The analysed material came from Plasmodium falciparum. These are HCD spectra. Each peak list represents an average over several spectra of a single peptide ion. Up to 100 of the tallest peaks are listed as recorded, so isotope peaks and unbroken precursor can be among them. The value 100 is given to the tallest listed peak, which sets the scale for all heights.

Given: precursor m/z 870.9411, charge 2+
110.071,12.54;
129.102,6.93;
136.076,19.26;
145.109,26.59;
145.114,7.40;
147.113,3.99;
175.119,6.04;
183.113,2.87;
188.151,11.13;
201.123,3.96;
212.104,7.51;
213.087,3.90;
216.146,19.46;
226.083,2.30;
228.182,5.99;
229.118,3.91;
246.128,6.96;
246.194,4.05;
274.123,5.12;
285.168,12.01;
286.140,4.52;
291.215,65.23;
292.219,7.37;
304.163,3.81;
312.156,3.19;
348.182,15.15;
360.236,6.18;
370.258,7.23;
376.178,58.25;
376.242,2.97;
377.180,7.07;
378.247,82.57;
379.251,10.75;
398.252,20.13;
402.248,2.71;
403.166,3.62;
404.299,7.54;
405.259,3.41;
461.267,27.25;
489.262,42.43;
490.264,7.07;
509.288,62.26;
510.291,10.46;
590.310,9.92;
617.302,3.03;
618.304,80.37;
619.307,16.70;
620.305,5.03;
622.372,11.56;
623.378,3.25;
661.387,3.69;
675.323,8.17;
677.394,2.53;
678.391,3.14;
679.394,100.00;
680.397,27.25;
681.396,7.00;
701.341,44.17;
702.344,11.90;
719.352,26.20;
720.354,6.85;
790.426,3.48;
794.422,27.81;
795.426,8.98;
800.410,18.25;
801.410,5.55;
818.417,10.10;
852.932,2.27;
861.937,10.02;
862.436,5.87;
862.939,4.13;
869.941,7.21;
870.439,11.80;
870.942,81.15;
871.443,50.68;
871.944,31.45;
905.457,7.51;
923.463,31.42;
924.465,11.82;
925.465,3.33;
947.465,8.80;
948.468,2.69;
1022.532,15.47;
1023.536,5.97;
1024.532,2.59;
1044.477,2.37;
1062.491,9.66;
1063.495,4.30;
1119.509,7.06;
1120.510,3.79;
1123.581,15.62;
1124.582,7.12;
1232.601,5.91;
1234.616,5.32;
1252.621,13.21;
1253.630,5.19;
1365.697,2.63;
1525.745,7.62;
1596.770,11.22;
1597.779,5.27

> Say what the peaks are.
145.11 whole tag; 183.11 internal TV-H2O; 188.15 a(1); 201.12 internal TV; 216.15 b(1); 229.12 internal VE; 246.13 internal C(cam)I-CO; 274.12 internal C(cam)I; 286.14 internal DGL; 291.22 y(1); 292.22 y(1) 13C; 348.18 a(2); 360.24 y(2)-H2O; 376.18 b(2); 377.18 b(2) 13C; 378.25 y(2); 379.25 y(2) 13C; 403.17 internal C(cam)IE; 461.27 a(3); 489.26 b(3); 490.26 b(3) 13C; 509.29 y(3); 510.29 y(3) 13C; 590.31 a(4); 618.30 b(4); 619.31 b(4) 13C; 620.31 b(4) 13C2; 622.37 y(4); 623.38 y(4) 13C; 661.39 y(5)-H2O; 679.39 y(5); 680.40 y(5) 13C; 681.40 y(5) 13C2; 701.34 b(5)-H2O; 702.34 b(5)-H2O 13C; 719.35 b(5); 720.35 b(5) 13C; 790.43 a(6); 794.42 y(6); 795.43 y(6) 13C; 800.41 b(6)-H2O; 801.41 b(6)-H2O 13C; 818.42 b(6); 861.94 parent-H2O^2; 862.44 parent-H2O^2 13C; 862.94 parent-H2O^2 13C2; 870.94 parent^2; 871.44 parent^2 13C; 871.94 parent^2 13C2; 905.46 y(7)-H2O; 923.46 y(7); 924.47 y(7) 13C; 925.47 y(7) 13C2; 947.47 b(7); 948.47 b(7) 13C; 1022.53 y(8); 1023.54 y(8) 13C; 1024.53 y(8) 13C2; 1044.48 b(8)-H2O; 1062.49 b(8); 1063.50 b(8) 13C; 1119.51 b(9); 1120.51 b(9) 13C; 1123.58 y(9); 1124.58 y(9) 13C; 1232.60 b(10); 1234.62 y(10)-H2O; 1252.62 y(10); 1253.63 y(10) 13C; 1365.70 y(11); 1525.75 y(12)

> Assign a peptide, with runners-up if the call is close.
(itraq4)-AC(cam)IETVEDGLMSK(itraq4)
Match confidence: 99%